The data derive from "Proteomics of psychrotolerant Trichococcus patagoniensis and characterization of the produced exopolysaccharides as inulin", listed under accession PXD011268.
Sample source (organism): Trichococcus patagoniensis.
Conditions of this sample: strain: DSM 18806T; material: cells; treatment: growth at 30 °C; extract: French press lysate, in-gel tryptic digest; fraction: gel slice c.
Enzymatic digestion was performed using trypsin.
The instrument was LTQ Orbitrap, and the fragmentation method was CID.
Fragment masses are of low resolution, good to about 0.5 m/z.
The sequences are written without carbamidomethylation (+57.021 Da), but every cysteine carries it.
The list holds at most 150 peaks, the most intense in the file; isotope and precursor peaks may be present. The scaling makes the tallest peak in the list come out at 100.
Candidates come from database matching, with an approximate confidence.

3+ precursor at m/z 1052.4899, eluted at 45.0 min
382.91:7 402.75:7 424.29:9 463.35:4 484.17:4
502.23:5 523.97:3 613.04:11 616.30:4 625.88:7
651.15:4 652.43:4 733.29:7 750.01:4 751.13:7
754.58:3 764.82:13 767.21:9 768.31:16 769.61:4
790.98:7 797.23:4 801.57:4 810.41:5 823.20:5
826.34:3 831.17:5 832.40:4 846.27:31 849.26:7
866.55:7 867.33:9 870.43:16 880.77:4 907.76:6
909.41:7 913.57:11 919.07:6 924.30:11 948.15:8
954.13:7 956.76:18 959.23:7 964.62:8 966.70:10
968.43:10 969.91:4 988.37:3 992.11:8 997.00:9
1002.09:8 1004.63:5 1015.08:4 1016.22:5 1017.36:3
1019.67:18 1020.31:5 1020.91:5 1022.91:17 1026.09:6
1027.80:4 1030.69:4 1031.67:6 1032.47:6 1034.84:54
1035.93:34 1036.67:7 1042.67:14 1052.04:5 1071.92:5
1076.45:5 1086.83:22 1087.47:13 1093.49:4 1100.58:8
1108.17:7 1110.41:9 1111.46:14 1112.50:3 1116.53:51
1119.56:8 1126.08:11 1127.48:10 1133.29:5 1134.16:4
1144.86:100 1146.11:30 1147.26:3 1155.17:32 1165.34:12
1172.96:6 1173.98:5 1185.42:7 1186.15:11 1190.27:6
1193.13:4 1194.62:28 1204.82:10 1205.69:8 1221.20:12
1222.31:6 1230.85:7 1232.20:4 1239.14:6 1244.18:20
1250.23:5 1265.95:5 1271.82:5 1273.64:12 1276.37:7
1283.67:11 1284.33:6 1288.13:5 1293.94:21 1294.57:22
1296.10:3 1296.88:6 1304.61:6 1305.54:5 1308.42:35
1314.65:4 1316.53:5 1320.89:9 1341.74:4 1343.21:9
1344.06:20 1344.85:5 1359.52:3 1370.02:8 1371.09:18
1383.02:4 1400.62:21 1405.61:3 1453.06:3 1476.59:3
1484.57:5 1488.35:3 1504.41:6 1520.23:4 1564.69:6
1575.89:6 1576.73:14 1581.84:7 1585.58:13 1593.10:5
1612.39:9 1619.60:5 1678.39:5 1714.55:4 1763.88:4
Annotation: 846.27 y10, 1165.34 y13, 956.76 y19²⁺, 1034.84 y21²⁺, 1116.53 y22²⁺, 1144.86 y23²⁺, 1194.62 y24²⁺, 1244.18 y25²⁺, 1308.42 y26²⁺, 1344.06 y27²⁺, 1400.62 y28²⁺, 768.31 b8, 867.33 b9, 924.30 b10, 1087.47 b11, 1619.60 b16, 1155.17 b22²⁺, 1127.48 b12-NH3, 1111.46 b21-NH3²⁺ or b21-H2O²⁺
Candidate sequences:
1. GANILAEVVGYGVTCDAYHM[+15.9949]TAPSADGSGAGK (confidence 99%)
Mods: oxidation on M20; Monoisotopic mass: 3154.4336 Da; Mass error: +4.5 ppm; Explained intensity: 34%; Species: Trichococcus patagoniensis